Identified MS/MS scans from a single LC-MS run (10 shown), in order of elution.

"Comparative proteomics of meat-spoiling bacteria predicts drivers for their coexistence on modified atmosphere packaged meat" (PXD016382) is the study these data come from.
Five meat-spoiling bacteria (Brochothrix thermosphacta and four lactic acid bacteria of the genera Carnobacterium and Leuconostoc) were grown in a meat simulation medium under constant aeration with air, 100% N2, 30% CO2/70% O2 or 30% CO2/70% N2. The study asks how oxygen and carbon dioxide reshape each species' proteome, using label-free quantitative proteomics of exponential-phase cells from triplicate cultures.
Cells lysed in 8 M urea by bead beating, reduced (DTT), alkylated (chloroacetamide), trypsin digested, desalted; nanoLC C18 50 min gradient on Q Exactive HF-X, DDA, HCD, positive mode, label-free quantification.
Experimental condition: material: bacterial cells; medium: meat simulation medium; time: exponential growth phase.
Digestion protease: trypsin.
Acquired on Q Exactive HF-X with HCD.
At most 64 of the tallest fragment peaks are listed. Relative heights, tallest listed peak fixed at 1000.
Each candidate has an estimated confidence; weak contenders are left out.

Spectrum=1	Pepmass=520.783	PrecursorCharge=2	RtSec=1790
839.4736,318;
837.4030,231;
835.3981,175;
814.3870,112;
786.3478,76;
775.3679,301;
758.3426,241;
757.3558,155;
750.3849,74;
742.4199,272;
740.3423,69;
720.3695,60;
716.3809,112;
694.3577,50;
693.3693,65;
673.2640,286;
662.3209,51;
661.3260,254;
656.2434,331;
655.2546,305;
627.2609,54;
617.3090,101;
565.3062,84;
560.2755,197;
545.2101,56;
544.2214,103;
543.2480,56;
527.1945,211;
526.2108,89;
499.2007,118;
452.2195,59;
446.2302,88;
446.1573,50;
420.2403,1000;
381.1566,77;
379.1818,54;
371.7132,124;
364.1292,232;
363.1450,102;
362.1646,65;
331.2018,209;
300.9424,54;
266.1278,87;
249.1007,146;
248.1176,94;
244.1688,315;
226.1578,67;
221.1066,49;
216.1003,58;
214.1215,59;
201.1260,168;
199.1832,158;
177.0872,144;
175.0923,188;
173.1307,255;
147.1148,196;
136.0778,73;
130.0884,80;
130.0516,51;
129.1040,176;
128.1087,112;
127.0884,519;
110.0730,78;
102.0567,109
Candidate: IIM[+15.9949]QYTGAK, probable, 90%
PTMs: oxidation on M3 | Stretches of unproven order: M3-A8
Ions assigned: 130.09 -> y1-NH3 | 136.08 -> imm Y | 147.11 -> y1 | 199.18 -> a2 | 201.13 -> y2-NH3 | 814.39 -> y7

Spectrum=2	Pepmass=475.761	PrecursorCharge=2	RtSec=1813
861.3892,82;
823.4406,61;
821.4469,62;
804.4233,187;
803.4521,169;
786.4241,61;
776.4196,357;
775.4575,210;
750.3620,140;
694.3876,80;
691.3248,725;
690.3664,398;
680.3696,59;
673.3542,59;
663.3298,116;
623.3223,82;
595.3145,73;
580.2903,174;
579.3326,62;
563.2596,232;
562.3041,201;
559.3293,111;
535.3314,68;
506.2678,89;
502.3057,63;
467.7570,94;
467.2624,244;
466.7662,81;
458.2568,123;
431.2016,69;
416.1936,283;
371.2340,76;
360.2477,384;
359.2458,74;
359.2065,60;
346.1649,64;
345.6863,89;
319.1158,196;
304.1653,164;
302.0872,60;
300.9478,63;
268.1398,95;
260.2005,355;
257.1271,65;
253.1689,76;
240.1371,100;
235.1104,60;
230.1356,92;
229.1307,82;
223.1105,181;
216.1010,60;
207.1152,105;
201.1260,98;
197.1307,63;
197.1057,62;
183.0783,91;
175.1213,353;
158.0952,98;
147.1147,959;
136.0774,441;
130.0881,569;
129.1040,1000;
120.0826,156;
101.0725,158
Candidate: GRSDFQIK, confident, 98%
PTMs: none | Stretches of unproven order: G1-D4
Ions assigned: 101.07 -> imm Q | 120.08 -> imm F | 129.10 -> y1-H2O | 130.09 -> y1-NH3 | 147.11 -> y1 | 197.11 -> b2-NH3 | 260.20 -> y2 | 346.16 -> b6 2+ | 371.23 -> y3-NH3 | 416.19 -> b4 | 535.33 -> y4 | 563.26 -> b5 | 663.33 -> a6 | 691.32 -> b6

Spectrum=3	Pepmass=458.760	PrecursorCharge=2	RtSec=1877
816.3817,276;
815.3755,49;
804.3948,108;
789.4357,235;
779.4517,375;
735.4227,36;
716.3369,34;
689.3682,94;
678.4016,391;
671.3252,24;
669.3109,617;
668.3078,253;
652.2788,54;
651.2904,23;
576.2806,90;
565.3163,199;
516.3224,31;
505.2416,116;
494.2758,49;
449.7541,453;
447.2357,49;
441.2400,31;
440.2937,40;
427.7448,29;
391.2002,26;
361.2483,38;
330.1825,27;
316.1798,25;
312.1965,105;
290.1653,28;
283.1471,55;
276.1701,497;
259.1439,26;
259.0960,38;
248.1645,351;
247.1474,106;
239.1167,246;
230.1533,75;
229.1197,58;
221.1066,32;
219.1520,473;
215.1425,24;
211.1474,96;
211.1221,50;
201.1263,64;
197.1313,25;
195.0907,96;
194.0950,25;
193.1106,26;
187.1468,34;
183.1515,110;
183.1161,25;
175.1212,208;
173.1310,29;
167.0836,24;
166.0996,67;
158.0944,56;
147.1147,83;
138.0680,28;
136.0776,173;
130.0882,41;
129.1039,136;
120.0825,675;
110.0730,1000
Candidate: HTIAFTAR, confident, 98%
PTMs: none | Taxon: Leuconostoc gasicomitatum | Stretches of unproven order: F5-A7
Ions assigned: 110.07 -> imm H | 120.08 -> imm F | 158.09 -> y1-NH3 | 175.12 -> y1 | 187.15 -> internal TI-CO | 197.13 -> internal TI-H2O | 211.12 -> a2 | 215.14 -> internal TI | 221.11 -> b2-H2O | 239.12 -> b2 | 330.18 -> y3-NH3 | 449.75 -> parent-H2O 2+ | 494.28 -> y4 | 565.32 -> y5 | 678.40 -> y6 | 779.45 -> y7
Likely interfering peptide: VFYNDTR/2 at m/z 457.73, with 247.15 -> b2 | 276.17 -> y2 | 391.20 -> y3 | 505.24 -> y4 | 668.31 -> y5 | 815.38 -> y6

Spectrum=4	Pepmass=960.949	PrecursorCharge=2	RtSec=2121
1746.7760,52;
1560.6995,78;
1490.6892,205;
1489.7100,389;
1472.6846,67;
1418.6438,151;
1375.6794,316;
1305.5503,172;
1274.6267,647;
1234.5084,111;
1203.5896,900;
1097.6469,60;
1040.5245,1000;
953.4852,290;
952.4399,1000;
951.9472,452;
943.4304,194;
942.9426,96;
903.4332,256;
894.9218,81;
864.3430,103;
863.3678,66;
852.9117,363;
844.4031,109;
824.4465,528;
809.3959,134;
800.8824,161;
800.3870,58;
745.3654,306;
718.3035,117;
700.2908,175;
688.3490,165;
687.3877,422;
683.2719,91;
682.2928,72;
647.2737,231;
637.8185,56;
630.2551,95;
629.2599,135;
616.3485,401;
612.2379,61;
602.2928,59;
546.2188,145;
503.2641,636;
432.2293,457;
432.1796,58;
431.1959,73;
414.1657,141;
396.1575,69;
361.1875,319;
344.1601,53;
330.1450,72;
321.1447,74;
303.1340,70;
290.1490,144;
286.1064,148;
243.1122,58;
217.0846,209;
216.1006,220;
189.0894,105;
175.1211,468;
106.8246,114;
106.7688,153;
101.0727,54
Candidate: DTSQNTAYSEHALAAADR, confident, 99%
PTMs: none | Stretches of unproven order: none
Ions assigned: 101.07 -> imm Q | 175.12 -> y1 | 189.09 -> a2 | 216.10 -> internal SQ | 217.08 -> b2 | 243.11 -> internal QN | 286.11 -> b3-H2O | 290.15 -> y2 | 330.15 -> internal SQN | 344.16 -> y3-NH3 | 361.19 -> y3 | 414.17 -> b4-H2O | 431.20 -> internal TSQN | 432.18 -> b4 | 432.23 -> y4 | 503.26 -> y5 | 546.22 -> b5 | 602.29 -> y11 2+ | 616.35 -> y6 | 629.26 -> b6-H2O | 637.82 -> y12 2+ | 647.27 -> b6 | 687.39 -> y7 | 688.35 -> y13 2+ | 700.29 -> b7-H2O | 718.30 -> b7 | 745.37 -> y14 2+ | 800.39 -> y15-H2O 2+ | 800.88 -> y15-NH3 2+ | 809.40 -> y15 2+ | 824.45 -> y8 | 844.40 -> y16-NH3 2+ | 852.91 -> y16 2+ | 863.37 -> b8-H2O | 864.34 -> b8-NH3 | 894.92 -> y17-NH3 2+ | 903.43 -> y17 2+ | 951.95 -> parent-H2O 2+ | 952.44 -> parent-NH3 2+ | 953.49 -> y9 | 1040.52 -> y10 | 1203.59 -> y11 | 1234.51 -> b11 | 1274.63 -> y12 | 1305.55 -> b12 | 1375.68 -> y13 | 1418.64 -> b13 | 1472.68 -> y14-NH3 | 1489.71 -> y14 | 1560.70 -> b15 | 1746.78 -> b17

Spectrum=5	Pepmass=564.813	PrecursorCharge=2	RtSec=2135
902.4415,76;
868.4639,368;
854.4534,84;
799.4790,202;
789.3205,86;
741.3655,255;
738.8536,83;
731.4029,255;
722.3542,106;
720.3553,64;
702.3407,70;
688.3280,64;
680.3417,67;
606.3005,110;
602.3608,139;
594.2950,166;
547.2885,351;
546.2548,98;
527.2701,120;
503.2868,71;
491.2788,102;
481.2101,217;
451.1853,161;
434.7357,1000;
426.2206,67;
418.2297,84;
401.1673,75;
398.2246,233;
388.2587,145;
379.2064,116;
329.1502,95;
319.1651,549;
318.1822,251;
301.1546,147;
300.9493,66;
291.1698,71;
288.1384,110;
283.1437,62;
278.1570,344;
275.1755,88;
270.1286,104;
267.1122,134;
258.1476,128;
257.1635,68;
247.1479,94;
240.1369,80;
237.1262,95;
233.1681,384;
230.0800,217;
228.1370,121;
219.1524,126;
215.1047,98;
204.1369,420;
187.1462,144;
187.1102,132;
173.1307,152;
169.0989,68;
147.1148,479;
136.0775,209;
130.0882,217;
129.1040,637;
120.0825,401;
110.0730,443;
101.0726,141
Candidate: FIHEVDIQK, confident, 99%
PTMs: none | Taxon: Leuconostoc gelidum | Stretches of unproven order: none
Ions assigned: 101.07 -> imm Q | 110.07 -> imm H | 120.08 -> imm F | 129.10 -> y1-H2O | 130.09 -> y1-NH3 | 147.11 -> y1 | 187.11 -> internal VD-CO | 215.10 -> internal VD | 233.17 -> a2 | 257.16 -> y2-H2O | 258.15 -> y2-NH3 | 267.11 -> internal HE | 275.18 -> y2 | 388.26 -> y3 | 398.22 -> b3 | 426.22 -> y7-NH3 2+ | 434.74 -> y7 2+ | 481.21 -> internal HEVD | 491.28 -> y8 2+ | 503.29 -> y4 | 527.27 -> b4 | 602.36 -> y5 | 731.40 -> y6 | 741.37 -> b6 | 854.45 -> b7 | 868.46 -> y7

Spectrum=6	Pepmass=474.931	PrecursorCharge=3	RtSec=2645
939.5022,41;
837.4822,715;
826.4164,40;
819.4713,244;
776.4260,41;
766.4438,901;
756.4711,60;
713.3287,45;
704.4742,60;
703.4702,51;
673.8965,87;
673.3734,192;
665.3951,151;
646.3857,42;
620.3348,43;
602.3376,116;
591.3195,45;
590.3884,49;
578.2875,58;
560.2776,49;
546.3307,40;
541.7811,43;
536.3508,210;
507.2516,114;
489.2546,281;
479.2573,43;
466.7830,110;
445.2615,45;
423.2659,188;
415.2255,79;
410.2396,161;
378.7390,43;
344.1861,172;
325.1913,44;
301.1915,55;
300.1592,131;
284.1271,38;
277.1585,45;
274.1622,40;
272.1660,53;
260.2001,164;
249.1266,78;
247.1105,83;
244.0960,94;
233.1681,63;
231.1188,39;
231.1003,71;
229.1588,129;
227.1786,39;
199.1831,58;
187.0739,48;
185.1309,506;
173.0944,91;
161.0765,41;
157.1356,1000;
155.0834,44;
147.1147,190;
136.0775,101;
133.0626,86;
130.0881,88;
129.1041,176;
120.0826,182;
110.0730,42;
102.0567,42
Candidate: AIDAILIAHEKND, probable, 90%
PTMs: none | Stretches of unproven order: A1-I2, A4-I5, A8-D13
Ions assigned: 102.06 -> imm E | 110.07 -> imm H | 157.14 -> a2 | 185.13 -> b2 | 272.17 -> a3 | 300.16 -> b3 | 713.33 -> y6 | 826.42 -> y7 | 939.50 -> y8
Likely interfering peptide: IATELYLK/2 at m/z 475.79, with 147.11 -> y1 | 260.20 -> y2 | 415.23 -> b4 | 423.27 -> y3 | 536.35 -> y4 | 665.40 -> y5 | 766.44 -> y6 | 837.48 -> y7

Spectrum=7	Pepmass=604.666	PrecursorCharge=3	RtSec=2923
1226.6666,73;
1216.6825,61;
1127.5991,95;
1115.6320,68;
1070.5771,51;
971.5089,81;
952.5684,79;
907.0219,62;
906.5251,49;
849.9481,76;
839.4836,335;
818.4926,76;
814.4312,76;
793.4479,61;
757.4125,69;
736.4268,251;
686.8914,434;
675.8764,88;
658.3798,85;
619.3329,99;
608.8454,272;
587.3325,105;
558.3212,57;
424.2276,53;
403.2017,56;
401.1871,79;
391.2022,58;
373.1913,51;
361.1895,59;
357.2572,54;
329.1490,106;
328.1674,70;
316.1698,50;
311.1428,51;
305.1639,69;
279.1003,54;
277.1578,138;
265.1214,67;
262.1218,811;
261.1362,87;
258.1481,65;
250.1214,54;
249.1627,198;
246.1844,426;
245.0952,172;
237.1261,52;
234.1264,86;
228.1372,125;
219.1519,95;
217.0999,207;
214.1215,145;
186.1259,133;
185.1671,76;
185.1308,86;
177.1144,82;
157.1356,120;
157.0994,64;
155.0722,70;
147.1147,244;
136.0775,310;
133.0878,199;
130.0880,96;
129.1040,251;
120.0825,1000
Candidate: LANYLSSDKVQELGFK, probable, 90%
PTMs: none | Taxon: Leuconostoc gasicomitatum | Stretches of unproven order: S6-F15
Ions assigned: 120.08 -> imm F | 129.10 -> y1-H2O | 130.09 -> y1-NH3 | 136.08 -> imm Y | 147.11 -> y1 | 157.14 -> a2 | 185.13 -> b2 | 277.16 -> y2-NH3 | 391.20 -> internal NYL | 619.33 -> y11 2+ | 675.88 -> y12 2+ | 757.41 -> y13 2+ | 814.43 -> y14 2+ | 849.95 -> y15 2+

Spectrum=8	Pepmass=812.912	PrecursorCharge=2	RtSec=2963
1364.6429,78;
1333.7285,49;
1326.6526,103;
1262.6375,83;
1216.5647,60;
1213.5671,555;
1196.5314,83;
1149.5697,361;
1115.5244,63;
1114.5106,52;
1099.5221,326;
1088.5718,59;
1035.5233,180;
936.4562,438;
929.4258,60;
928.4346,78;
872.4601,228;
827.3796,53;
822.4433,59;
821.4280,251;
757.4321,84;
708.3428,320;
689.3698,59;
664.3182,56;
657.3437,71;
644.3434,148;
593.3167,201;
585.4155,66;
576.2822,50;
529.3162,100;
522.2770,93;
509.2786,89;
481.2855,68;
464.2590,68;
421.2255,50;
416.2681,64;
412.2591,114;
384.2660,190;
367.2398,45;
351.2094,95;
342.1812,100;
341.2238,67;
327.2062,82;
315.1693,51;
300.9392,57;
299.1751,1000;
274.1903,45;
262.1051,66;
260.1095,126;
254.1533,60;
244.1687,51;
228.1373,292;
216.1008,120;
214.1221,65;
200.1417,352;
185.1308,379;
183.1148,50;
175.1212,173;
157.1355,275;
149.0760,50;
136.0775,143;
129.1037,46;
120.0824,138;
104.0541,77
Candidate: ALNINYDIDATM[+15.9949]VR, confident, 99%
PTMs: oxidation on M12 | Taxon: Leuconostoc gasicomitatum | Stretches of unproven order: A1-L2
Ions assigned: 104.05 -> imm M | 136.08 -> imm Y | 157.14 -> a2 | 175.12 -> y1 | 185.13 -> b2 | 200.14 -> internal LN-CO | 228.14 -> internal LN | 274.19 -> y2 | 299.18 -> b3 | 341.22 -> internal LNI | 342.18 -> internal NIN | 384.27 -> a4 | 412.26 -> b4 | 421.23 -> y3 | 509.28 -> b5-NH3 | 522.28 -> y4 | 529.32 -> y5-CH4SO | 576.28 -> y5-NH3 | 593.32 -> y5 | 644.34 -> y6-CH4SO | 689.37 -> b6 | 708.34 -> y6 | 757.43 -> y7-CH4SO | 821.43 -> y7 | 872.46 -> y8-CH4SO | 936.46 -> y8 | 1035.52 -> y9-CH4SO | 1099.52 -> y9 | 1149.57 -> y10-CH4SO | 1196.53 -> y10-NH3 | 1213.57 -> y10 | 1326.65 -> y11

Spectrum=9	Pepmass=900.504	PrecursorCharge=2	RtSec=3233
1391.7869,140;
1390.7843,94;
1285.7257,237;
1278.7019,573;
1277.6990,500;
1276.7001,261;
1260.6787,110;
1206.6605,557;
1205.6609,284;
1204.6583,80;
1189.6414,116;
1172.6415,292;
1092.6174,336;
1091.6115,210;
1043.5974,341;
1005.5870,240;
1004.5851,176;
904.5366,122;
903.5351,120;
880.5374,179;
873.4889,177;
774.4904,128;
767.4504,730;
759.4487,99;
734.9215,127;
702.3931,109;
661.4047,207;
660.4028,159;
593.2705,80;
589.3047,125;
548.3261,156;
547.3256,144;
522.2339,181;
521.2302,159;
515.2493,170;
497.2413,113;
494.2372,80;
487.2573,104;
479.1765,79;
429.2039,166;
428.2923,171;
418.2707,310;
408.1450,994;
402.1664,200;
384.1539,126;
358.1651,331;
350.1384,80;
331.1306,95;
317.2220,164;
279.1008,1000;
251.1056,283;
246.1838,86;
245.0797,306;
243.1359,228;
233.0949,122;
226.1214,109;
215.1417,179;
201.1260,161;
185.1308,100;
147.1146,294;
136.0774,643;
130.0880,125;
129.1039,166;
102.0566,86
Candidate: SLMPGATYVLPPAQNLK, probable, 90%
PTMs: none | Stretches of unproven order: S1-L2, P4-V9, P11-L16
Ions assigned: 129.10 -> y1-H2O | 130.09 -> y1-NH3 | 136.08 -> imm Y | 147.11 -> y1 | 201.13 -> b2 | 734.92 -> y14 2+ | 767.45 -> y7 | 880.54 -> y8

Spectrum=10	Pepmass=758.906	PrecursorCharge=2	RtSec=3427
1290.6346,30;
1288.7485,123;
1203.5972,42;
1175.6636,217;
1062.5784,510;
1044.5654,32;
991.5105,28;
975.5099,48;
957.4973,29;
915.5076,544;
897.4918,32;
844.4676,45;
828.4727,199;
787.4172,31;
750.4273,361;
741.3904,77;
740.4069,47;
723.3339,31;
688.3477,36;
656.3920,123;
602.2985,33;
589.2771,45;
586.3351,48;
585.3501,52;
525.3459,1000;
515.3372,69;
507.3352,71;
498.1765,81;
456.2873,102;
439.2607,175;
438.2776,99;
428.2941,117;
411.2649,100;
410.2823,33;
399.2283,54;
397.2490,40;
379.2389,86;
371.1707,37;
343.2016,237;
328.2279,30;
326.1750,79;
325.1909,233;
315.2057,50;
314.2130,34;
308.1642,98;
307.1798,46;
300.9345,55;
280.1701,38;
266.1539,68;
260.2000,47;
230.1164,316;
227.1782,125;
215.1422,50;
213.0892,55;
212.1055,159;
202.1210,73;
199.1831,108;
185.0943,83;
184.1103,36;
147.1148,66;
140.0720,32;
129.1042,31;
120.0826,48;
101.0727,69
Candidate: ILSPDGFVVFAHQS, probable, 90%
PTMs: none | Stretches of unproven order: G6-F7, F10-A11, H12-S14
Ions assigned: 101.07 -> imm Q | 120.08 -> imm F | 199.18 -> a2 | 227.18 -> b2 | 314.21 -> b3 | 371.17 -> y3 | 411.26 -> b4 | 589.28 -> y5 | 602.30 -> y11 2+ | 688.35 -> y6 | 787.42 -> y7 | 991.51 -> y9 | 1203.60 -> y11 | 1290.63 -> y12
Likely interfering peptide: QTLLFSATMPPAIK/2 at m/z 759.43, with 147.11 -> y1 | 230.12 -> b2 | 260.20 -> y2 | 343.20 -> b3 | 428.29 -> y4 | 456.29 -> b4 | 525.35 -> y5 | 656.39 -> y6 | 828.47 -> y8 | 915.51 -> y9 | 1062.58 -> y10 | 1175.66 -> y11 | 1288.75 -> y12